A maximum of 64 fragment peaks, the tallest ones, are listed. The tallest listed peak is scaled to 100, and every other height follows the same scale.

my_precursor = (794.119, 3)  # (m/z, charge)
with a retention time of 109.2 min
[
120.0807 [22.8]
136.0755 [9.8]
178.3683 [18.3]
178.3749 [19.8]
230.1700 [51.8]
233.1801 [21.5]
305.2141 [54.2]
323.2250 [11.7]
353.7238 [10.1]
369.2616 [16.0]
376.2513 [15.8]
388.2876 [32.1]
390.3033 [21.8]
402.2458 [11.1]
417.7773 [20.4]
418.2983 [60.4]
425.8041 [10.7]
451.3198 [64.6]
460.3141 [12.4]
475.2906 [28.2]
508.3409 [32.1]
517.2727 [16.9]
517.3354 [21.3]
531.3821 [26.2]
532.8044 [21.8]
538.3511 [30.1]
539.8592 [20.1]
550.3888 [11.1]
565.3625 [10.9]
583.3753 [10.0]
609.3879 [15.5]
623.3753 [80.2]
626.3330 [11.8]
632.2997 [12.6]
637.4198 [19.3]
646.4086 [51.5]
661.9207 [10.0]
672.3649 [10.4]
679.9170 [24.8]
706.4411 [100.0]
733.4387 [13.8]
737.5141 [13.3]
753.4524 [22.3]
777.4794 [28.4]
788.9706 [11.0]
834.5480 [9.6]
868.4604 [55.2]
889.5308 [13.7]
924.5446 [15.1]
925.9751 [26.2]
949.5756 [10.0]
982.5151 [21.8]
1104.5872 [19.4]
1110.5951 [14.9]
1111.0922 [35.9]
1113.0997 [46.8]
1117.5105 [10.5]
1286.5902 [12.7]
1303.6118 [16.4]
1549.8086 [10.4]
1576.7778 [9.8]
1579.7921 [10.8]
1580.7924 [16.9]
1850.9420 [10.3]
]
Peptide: (tmtpro)-K(tmtpro)LS(ph)NPDIFAPTGK(tmtpro), probability 0.99
Modifications: a TMTpro tag on the N-terminus, a TMTpro tag on K1, phosphorylation on S3 and a TMTpro tag on K13
Monoisotopic mass: 2379.3385 Da
Matched intensity: 38%
Bonds covered: 9 of 12
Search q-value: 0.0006
Protein match: Microtubule-associated serine/threonine-protein kinase 2 (Mast2, Q60592)
Location: 12-24
Organism: Mus musculus
Residues whose order the peaks leave open: S3-D6
Peak annotations: 120.0807 = Imm-F, 305.2141 = whole tag, 353.7238 = y(4)^2, 369.2616 = b(1)^2, 425.8041 = b(2)^2, 451.3198 = y(1), 460.3141 = b(3)-H3PO4^2, 508.3409 = y(2), 517.3354 = b(4)-H3PO4^2, 609.3879 = y(3), 623.3753 = b(6)-H3PO4^2, 672.3649 = b(6)^2, 679.9170 = b(7)-H3PO4^2, 706.4411 = y(4), 737.5141 = b(1), 753.4524 = b(8)-H3PO4^2, 777.4794 = y(5), 788.9706 = b(9)-H3PO4^2, 924.5446 = y(6)

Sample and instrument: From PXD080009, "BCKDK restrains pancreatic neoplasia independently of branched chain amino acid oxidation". Sample organism: Mus musculus. Recorded for this sample: material: pancreas tissue; extract: phosphopeptide enrichment (Fe-NTA). Digestion enzyme: trypsin. Spectra from Orbitrap Fusion Lumos, fragmentation method HCD.